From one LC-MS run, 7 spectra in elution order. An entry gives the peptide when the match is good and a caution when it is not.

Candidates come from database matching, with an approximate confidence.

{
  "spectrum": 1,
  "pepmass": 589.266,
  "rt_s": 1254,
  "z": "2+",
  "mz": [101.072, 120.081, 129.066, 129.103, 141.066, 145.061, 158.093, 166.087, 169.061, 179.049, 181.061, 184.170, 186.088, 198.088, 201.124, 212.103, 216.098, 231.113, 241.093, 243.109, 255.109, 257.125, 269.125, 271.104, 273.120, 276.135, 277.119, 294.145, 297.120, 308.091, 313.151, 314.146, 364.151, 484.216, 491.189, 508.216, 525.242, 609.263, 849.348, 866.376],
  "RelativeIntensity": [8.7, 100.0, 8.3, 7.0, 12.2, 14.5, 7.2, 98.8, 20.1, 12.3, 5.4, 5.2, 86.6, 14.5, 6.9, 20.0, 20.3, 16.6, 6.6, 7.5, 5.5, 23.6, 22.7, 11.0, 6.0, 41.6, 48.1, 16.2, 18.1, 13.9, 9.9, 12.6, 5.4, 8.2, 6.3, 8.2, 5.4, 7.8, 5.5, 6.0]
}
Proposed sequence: ANAGPNTNGSQF (near certain)
Modifications: none
Residues the ladder does not order: A1-N2, P5-N6, T7-S10
Assignments: 101.072 = Q immonium; 120.081 = F immonium; 129.066 = int(AG); 145.061 = int(GS); 158.093 = a2+; 166.087 = y1+; 169.061 = b2-NH3+; 186.088 = b2+; 198.088 = int(NT-H2O); 212.103 = int(PN); 216.098 = int(NT); 243.109 = int(NAG); 255.109 = int(TNG-H2O); 257.125 = b3+; 269.125 = int(GPN); 273.120 = int(TNG); 276.135 = y2-H2O+; 277.119 = y2-NH3+; 294.145 = y2+; 297.120 = b4-NH3+; 313.151 = int(PNT); 314.146 = b4+; 364.151 = y3-NH3+; 484.216 = int(PNTNG); 508.216 = b6-NH3+; 525.242 = b6+; 609.263 = b7-NH3+; 866.376 = b10-H2O+

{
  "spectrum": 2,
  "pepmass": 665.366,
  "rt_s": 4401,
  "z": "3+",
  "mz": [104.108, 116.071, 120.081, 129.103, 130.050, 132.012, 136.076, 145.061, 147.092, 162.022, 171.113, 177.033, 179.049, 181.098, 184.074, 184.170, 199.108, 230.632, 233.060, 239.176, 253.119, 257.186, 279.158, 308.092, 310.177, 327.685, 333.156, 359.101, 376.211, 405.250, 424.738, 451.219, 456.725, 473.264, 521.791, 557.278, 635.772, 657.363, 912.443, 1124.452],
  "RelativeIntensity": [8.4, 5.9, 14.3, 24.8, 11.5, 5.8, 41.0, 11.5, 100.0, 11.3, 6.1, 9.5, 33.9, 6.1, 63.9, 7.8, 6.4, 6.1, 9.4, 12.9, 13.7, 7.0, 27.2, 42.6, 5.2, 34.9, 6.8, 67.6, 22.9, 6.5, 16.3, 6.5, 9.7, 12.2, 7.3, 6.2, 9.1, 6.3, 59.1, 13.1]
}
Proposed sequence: PPAPPPPPPPPPPPPLPTYA (toss-up)
Assignments: 136.076 = Y immonium; 253.119 = y2+; 451.219 = y4+

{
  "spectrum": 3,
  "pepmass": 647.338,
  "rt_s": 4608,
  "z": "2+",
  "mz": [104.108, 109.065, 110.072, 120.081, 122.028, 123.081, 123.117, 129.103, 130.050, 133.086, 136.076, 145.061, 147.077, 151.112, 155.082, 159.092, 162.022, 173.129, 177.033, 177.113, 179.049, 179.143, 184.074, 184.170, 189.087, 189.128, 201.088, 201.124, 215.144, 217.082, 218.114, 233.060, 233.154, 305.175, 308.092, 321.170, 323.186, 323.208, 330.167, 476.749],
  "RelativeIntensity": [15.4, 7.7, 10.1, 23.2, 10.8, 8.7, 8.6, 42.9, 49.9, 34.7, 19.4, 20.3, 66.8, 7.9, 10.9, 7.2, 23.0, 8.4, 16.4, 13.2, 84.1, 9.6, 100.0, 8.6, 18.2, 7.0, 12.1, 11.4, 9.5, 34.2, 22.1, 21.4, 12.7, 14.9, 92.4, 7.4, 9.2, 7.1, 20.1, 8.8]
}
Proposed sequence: SELLKNYLDAQ (very likely)
Modifications: none
Protein match: Cathepsin D (Ctsd, P18242)
Residues the ladder does not order: S1-E2, L4-D9
Assignments: 130.050 = y1-NH3+; 136.076 = Y immonium; 147.077 = y1+; 189.087 = a2+; 201.088 = y2-NH3+; 217.082 = b2+; 218.114 = y2+; 330.167 = b3+

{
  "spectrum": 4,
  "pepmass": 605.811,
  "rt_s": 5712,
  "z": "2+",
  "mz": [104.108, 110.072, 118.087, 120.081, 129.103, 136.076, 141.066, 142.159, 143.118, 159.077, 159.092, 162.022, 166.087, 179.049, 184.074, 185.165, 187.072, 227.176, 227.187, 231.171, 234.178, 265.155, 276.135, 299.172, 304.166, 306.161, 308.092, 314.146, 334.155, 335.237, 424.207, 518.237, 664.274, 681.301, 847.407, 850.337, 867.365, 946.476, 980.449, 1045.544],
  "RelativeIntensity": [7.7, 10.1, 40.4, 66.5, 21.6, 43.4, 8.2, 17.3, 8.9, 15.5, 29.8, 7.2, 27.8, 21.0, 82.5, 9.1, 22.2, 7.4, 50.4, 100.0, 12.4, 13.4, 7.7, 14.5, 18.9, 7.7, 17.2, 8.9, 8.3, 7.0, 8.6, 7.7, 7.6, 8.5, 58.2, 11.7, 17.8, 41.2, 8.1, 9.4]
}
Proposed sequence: GEYGFQNAILV (toss-up); or GEYGFQNALIV (toss-up)
Assignments for the first candidate: 118.087 = y1+; 120.081 = F immonium; 136.076 = Y immonium; 159.077 = a2+; 187.072 = b2+; 231.171 = y2+; 299.172 = int(NAI); 314.146 = int(QNA); 664.274 = b6-H2O+; 850.337 = b8-NH3+; 867.365 = b8+; 980.449 = b9+

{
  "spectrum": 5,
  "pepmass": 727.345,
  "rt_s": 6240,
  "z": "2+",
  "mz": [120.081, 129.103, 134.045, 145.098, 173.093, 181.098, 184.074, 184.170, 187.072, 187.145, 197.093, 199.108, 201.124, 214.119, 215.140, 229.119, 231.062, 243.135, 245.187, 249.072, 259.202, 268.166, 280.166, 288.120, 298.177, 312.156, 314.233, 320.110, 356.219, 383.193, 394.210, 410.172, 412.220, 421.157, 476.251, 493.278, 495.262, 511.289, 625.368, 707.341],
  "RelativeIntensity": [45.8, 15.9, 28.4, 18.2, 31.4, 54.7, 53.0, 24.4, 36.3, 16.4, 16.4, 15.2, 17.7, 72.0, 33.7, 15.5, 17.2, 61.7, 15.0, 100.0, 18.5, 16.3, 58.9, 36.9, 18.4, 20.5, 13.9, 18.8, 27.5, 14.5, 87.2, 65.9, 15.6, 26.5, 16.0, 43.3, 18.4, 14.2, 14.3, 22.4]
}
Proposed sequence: VNPTVFFDITADD (near certain)
Modifications: none
Protein match: Peptidyl-prolyl cis-trans isomerase A (Ppia, P17742)
Residues the ladder does not order: V1-N2, P3-T4, F6-I9
Assignments: 120.081 = F immonium; 134.045 = y1+; 197.093 = b2-NH3+; 214.119 = b2+; 231.062 = y2-H2O+; 249.072 = y2+; 280.166 = int(PTV-H2O); 288.120 = int(TAD); 298.177 = int(PTV); 320.110 = y3+; 394.210 = b4-H2O+; 410.172 = int(FFD); 412.220 = b4+; 421.157 = y4+; 493.278 = b5-H2O+; 495.262 = int(TVFF); 511.289 = b5+; 707.341 = int(PTVFFD)

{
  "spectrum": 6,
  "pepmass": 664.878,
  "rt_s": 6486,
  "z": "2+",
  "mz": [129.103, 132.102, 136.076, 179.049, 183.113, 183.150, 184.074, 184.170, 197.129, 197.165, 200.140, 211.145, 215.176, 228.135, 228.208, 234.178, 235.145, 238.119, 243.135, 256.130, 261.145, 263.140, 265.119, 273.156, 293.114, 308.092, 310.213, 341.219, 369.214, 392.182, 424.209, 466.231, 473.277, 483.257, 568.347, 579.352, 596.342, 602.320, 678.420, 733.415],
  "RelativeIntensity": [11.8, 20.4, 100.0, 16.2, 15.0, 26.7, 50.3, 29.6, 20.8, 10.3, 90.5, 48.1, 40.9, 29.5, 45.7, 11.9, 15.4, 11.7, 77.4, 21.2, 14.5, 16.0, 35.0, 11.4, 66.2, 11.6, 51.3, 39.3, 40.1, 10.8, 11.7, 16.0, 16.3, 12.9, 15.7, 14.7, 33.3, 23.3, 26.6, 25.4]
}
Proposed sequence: NLPTGIPIVYEL (near certain)
Modifications: none
Residues the ladder does not order: N1-L2, P3-G5, P7-V9
Assignments: 132.102 = y1+; 136.076 = Y immonium; 200.140 = a2+; 228.135 = b2+; 238.119 = int(PTG-H2O); 243.135 = y2-H2O+; 256.130 = int(PTG); 261.145 = y2+; 310.213 = int(PIV); 369.214 = int(LPTG); 392.182 = int(VYE); 424.209 = y3+; 466.231 = b5-NH3+; 473.277 = int(PIVY); 483.257 = b5+; 568.347 = a6+; 579.352 = int(PTGIPI); 596.342 = b6+; 602.320 = int(PIVYE); 733.415 = y6+

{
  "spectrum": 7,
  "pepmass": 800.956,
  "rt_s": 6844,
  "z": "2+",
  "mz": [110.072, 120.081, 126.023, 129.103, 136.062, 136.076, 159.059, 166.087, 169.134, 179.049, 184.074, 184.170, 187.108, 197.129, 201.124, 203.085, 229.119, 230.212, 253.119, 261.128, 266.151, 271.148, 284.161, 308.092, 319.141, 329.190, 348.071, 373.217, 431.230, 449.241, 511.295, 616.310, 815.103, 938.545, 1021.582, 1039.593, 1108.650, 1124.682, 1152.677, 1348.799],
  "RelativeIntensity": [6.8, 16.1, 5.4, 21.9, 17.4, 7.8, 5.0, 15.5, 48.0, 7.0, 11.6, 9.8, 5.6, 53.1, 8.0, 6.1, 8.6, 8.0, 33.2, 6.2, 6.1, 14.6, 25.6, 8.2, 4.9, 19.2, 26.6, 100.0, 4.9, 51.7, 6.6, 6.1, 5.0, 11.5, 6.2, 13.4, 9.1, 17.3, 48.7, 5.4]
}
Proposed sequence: DLLNNRLVTLPVSF (very likely)
Modifications: none
Protein match: Leucine-rich repeat-containing protein 59 (Lrrc59, Q922Q8)
Residues the ladder does not order: D1-L2, L3-V8, P11-V12
Assignments: 120.081 = F immonium; 166.087 = y1+; 201.124 = a2+; 229.119 = b2+; 253.119 = y2+; 266.151 = int(PVS-H2O); 284.161 = int(PVS); 431.230 = y4-H2O+; 449.241 = y4+; 511.295 = b9-H2O++; 938.545 = b8+; 1021.582 = b9-H2O+; 1039.593 = b9+; 1124.682 = a10+; 1152.677 = b10+; 1348.799 = b12+

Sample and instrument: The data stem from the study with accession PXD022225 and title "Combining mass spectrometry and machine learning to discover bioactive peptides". Source organism: Mus musculus. The experiment did not involve protease digestion of the sample. The experiment used HCD for fragmentation.